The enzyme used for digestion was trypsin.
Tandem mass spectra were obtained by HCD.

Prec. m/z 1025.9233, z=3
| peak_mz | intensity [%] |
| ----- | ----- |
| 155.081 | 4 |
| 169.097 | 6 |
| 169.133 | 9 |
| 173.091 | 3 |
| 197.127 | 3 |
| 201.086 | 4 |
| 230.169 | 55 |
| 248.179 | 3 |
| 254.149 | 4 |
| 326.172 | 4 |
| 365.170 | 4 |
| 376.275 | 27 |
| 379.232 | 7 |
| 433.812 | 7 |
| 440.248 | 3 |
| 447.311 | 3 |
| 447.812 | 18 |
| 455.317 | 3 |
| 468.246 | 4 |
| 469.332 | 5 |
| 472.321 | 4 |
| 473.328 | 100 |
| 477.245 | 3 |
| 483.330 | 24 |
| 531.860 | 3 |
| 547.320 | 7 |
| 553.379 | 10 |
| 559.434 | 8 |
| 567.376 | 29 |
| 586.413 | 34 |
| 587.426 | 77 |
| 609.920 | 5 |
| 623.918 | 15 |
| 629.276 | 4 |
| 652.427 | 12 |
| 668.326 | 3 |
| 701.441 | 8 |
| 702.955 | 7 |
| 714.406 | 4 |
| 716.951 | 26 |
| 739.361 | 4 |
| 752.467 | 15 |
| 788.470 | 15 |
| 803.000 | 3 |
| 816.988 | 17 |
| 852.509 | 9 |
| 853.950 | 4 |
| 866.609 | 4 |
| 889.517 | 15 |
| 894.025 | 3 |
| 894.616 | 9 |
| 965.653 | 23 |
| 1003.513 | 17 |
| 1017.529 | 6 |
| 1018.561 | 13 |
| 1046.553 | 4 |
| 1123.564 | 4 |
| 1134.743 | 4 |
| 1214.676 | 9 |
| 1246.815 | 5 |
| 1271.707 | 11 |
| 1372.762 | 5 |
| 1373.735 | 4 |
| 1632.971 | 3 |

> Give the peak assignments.
376.275 y1; 473.328 y2; 586.413 y3; 701.441 y4; 788.470 y5; 889.517 y6; 1018.561 y7; 1214.676 y9; 1271.707 y10; 587.426 b1; 894.616 b4; 447.812 b4++; 965.653 b5; 483.330 b5++; 531.860 b6++; 567.376 b7++; 1246.815 b8; 623.918 b8++; 652.427 b9++; 716.951 b10++; 752.467 b11++; 1632.971 b12; 816.988 b12++; 852.509 b13++; 455.317 y2-H2O; 894.025 b14-H2O++; 559.434 a1; 155.081 int(GP); 169.097 int(AP); 169.133 int(PV-CO); 173.091 int(AT); 197.127 int(PV); 201.086 int(EA); 254.149 int(GPV); 326.172 int(PVE); 379.232 int(PPLA); 468.246 int(PALGE); 547.320 int(PPLAPA); 629.276 int(PVETSD); 230.169 cleaved tag

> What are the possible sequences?
(tmt)-K(tmt)PPLAPALGEAEATGPVETSDLPK(tmt) (0.99)